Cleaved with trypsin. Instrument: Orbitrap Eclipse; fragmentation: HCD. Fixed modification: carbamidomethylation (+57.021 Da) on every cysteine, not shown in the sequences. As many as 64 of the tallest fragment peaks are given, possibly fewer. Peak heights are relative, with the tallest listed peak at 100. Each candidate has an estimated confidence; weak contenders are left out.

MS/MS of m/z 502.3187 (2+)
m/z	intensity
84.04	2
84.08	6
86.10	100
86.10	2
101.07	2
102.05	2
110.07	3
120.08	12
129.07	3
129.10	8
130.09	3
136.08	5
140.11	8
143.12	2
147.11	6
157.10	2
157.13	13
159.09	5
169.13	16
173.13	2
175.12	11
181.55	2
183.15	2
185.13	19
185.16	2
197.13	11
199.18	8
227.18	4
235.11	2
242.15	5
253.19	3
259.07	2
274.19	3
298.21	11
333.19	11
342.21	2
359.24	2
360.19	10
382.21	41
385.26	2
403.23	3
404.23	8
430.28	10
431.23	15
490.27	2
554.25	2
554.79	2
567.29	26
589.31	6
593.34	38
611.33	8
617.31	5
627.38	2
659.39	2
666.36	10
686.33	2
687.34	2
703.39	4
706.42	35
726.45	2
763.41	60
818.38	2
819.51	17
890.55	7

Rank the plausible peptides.
LAILYAK[Propionyl]R
Posterior probability: 0.90

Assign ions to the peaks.
86.10: immonium L/I | 136.08: immonium Y | 157.13: a2 | 175.12: y1 | 185.13: b2 | 199.18: internal-IL-28 | 227.18: internal-IL | 235.11: internal-YA | 298.21: b3 | 342.21: y2-17 | 359.24: y2 | 430.28: y3 | 593.34: y4 | 627.38: b6-18 | 706.42: y5 | 819.51: y6 | 890.55: y7

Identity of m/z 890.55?
m/z 890.55 is identified as y7, representing the last 7 residues (AILYAKR), charge 1+.